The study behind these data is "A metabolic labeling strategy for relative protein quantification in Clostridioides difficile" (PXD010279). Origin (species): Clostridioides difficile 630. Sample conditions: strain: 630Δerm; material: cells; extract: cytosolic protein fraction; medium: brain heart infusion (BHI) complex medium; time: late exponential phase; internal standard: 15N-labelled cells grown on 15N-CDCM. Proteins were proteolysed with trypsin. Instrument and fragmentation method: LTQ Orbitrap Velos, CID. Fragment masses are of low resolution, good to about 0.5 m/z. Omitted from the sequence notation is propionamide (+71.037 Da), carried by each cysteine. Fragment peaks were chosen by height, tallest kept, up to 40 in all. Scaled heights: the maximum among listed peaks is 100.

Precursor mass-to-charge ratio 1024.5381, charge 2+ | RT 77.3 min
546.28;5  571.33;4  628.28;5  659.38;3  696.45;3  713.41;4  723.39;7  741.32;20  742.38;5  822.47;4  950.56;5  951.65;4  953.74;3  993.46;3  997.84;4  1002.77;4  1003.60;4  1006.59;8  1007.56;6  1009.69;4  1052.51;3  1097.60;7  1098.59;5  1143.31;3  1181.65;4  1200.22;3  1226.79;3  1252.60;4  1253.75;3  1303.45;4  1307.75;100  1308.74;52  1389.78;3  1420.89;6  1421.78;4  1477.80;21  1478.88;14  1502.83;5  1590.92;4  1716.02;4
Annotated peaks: 546.28 = y6; 659.38 = y7 +L; 822.47 = y8 +Y; 950.56 = y9 +Q; 1097.60 = y10 +F; 1307.75 = y12 +PL; 1420.89 = y13 +L; 1477.80 = y14 +G; 1590.92 = y15 +I; 953.74 = y18²⁺ +ADE; 571.33 = b6; 628.28 = b7 +G; 741.32 = b8 +L; 1098.59 = b11 +PLF; 1226.79 = b12 +Q; 1389.78 = b13 +Y; 1502.83 = b14 +L; 1716.02 = b17 +GGV; 723.39 = b8-H2O; 713.41 = a8; 742.38 = b8+i; 1308.74 = y12+i; 1421.78 = y13+i; 1478.88 = y14+i
Proposed sequence: AAADEIGLPLFQYLGGVN(+0.98)AK
Posterior probability: 95%
Modifications: deamidation on N18
Matched intensity: 82%
Bond coverage: 11 of 19
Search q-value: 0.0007
Protein match: Enolase (eno, Q181T5)
Protein positions: 121-140
Taxon: Clostridioides difficile
Observed mass: 2047.062 Da
Residues whose order the peaks leave open: A3-E5, P9-L10, G15-V17, N18-K20